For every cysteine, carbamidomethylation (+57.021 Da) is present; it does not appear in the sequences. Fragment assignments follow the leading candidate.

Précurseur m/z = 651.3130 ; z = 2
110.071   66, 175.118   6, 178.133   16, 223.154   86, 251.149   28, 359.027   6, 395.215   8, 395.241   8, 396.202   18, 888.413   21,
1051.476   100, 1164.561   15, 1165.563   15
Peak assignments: 110.07 immonium H | 175.12 y1+ | 223.15 a2+ | 251.15 b2+ | 396.20 b3-H2O+ | 888.41 y7+ | 1051.48 y8+ | 1164.56 y9+ | 1165.56 y9+ 13C
Candidates, best first:
1. HIYNQEENVR, 90%
Precursor mass error: -3.5 ppm; Intensity explained: 90%; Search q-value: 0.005

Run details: Sample organism: Bos taurus. Sample conditions: strain: TBL20 (BL20 infected with Theileria annulata Hissar); material: extracellular vesicles from culture supernatant; treatment: Theileria annulata infection; time: 12 hours conditioning; medium: RPMI with 20% EV-depleted fetal calf serum; extract: ultracentrifugation EV pellet, tryptic digest. Proteolysis was carried out with trypsin. These spectra were measured on Q Exactive.